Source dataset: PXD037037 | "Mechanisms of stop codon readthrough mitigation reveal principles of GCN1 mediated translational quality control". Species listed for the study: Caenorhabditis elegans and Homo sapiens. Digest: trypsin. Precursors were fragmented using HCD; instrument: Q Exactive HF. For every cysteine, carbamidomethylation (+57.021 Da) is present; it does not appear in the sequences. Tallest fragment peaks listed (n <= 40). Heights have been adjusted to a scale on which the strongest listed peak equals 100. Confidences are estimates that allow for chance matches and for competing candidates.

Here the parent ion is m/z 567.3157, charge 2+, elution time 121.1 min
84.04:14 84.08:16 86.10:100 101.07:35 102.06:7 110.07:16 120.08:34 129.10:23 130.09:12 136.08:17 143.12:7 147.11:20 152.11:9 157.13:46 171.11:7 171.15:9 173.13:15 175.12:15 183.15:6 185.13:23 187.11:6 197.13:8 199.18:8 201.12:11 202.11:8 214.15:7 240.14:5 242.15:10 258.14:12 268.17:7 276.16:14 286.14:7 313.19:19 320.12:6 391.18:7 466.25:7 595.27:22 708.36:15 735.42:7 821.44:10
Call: ALQLLGFDEK, 0.99
Modified residues: none; Formula: C52H84N12O16; Precursor neutral mass: 1132.617 Da
Annotated peaks:
147.11  y1+
276.16  y2+
391.18  y3+
595.27  y5+
708.36  y6+
821.44  y7+
185.13  b2+
313.19  b3+
129.10  y1-H2O+
130.09  y1-NH3+
258.14  y2-H2O+
466.25  y8-H2O++
157.13  a2+
143.12  internal LG-CO
171.11  internal LG
214.15  internal LQ-CO
242.15  internal LQ
320.12  internal GFD
84.04  E-H2O immonium
84.08  K-NH3 immonium
86.10  L/I immonium
101.07  Q immonium
102.06  E immonium
120.08  F immonium